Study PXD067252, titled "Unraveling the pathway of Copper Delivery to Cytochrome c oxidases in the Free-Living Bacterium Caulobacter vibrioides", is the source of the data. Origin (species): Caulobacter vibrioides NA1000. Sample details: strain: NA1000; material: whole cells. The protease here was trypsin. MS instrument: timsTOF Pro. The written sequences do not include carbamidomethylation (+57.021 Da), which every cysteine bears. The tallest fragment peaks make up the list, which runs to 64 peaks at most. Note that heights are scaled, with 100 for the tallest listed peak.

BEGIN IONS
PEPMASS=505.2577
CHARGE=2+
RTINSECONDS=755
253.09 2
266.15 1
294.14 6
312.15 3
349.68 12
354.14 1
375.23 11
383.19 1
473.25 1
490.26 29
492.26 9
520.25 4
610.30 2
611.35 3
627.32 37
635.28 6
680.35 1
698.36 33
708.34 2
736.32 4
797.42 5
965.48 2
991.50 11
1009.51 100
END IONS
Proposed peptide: [Glu->pyro-Glu]-ETVAHDTVR - uncertain
Fragment annotation: 1009.51 -> parent; 627.32 -> y(5); 698.36 -> y(6); 490.26 -> y(4); 349.68 -> y(6)++; 375.23 -> y(3); 492.26 -> a(5); 635.28 -> b(6); 294.14 -> b(3)-H2O; 797.42 -> y(7); 736.32 -> b(7); 520.25 -> b(5); 312.15 -> b(3); 253.09 -> HD internal; 354.14 -> HDT internal; 383.19 -> b(4); 680.35 -> y(6)-H2O